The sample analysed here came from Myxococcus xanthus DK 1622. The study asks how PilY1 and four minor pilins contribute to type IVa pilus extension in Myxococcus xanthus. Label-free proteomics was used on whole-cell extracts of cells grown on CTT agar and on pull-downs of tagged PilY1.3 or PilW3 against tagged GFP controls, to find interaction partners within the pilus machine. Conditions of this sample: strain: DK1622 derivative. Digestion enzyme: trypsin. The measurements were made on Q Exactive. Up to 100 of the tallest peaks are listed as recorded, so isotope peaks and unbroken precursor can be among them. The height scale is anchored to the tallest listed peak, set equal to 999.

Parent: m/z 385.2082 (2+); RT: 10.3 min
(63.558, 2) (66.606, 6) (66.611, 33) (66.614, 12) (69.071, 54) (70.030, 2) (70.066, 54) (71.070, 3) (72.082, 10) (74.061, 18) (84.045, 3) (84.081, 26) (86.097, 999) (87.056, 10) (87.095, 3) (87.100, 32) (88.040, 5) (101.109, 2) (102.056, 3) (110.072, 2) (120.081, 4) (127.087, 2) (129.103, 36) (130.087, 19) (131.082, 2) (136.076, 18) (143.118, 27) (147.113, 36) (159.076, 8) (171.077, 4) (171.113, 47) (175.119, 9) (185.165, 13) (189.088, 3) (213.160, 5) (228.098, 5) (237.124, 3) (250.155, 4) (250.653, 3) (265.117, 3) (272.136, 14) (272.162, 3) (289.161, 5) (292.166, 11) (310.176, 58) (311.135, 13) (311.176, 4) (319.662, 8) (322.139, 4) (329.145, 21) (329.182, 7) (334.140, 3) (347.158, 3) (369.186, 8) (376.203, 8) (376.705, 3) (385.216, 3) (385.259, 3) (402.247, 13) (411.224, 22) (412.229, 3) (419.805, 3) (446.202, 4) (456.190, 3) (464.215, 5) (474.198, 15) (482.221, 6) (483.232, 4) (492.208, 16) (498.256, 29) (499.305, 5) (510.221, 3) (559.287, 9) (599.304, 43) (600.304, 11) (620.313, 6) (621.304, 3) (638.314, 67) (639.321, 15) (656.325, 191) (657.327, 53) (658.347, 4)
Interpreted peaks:
y1 147.11
y2 310.18
y3 411.22
y4 498.26
y5 599.30
y6 656.33
b2 171.11
b3 272.16
y1-H2O 129.10
y1-NH3 130.09
y2-H2O 292.17
y6-H2O 638.31
y6-H2O++ 319.66
a2 143.12
p-H2O++ 376.20
internal GT-CO 131.08
internal GT 159.08
internal TS-H2O 171.08
internal TS 189.09
internal TY-CO 237.12
internal TY 265.12
internal GTST 347.16
T immonium 74.06
K-NH3 immonium 84.08
L/I immonium 86.10
K immonium 101.11
Y immonium 136.08
L/I immonium 13C 87.10
y2 13C 311.18
p-H2O++ 13C 376.71
y3 13C 412.23
y5 13C 600.30
y6-H2O 13C 639.32
y6 13C 657.33
Candidates:
* IGTSTYK (prob. 99%)
Backbone bonds with an ion: 6 of 6; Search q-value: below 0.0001; Source protein: Citrate synthase (gltA, Q1D6L0); Location: 208-214; Species: Myxococcus xanthus; Observed mass: 768.402 Da